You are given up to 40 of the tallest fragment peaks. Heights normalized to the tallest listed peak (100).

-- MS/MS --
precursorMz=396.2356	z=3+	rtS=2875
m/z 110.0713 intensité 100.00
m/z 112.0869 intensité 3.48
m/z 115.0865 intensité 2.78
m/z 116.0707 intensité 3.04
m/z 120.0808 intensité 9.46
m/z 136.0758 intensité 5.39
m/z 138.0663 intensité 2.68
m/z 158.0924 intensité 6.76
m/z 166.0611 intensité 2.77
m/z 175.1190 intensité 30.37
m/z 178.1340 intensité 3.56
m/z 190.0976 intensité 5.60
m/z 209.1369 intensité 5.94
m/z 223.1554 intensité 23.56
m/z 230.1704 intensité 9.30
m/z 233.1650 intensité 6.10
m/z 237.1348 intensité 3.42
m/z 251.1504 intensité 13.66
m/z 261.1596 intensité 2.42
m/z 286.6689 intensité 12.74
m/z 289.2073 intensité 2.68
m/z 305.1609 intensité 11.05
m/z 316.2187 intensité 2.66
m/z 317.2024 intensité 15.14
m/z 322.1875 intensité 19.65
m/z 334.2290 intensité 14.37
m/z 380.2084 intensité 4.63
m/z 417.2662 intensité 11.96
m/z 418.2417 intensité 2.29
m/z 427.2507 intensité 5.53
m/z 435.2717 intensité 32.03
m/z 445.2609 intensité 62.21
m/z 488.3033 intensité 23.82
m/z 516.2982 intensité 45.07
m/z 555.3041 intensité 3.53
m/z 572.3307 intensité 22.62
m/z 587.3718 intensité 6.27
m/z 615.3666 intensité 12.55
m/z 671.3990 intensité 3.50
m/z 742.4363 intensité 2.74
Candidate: (+229.16)-SQAVHIFR [very strong, 99%]
PTMs: a TMT 6/10/11-plex tag on the N-terminus | Share of listed intensity explained: 90% | Bonds covered: 7 of 7 | Residues the ladder does not order: none
Peak identities:
110.0713 → imm H
112.0869 → imm R-NH3
120.0808 → imm F
158.0924 → y1-NH3+
175.1190 → y1+
223.1554 → internal-HI-CO
230.1704 → intact tag
233.1650 → internal-IF-CO
237.1348 → internal-VH
251.1504 → internal-HI
261.1596 → internal-IF
286.6689 → y4++
289.2073 → a1+
305.1609 → y2-NH3+
317.2024 → b1+
322.1875 → y2+
417.2662 → a2+
418.2417 → y3-NH3+
427.2507 → b2-H2O+
435.2717 → y3+
445.2609 → b2+
488.3033 → a3+
516.2982 → b3+
555.3041 → y4-NH3+
572.3307 → y4+
587.3718 → a4+
615.3666 → b4+
671.3990 → y5+
742.4363 → y6+

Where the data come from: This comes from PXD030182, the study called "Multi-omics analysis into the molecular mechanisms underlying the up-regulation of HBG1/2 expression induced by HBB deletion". Species: Homo sapiens. Experimental condition: strain: HUDEP2; material: cells; mixed conditions: wild type and HBB knockout. Protein cleavage by trypsin. Instrument: LTQ Orbitrap (fragmentation by HCD).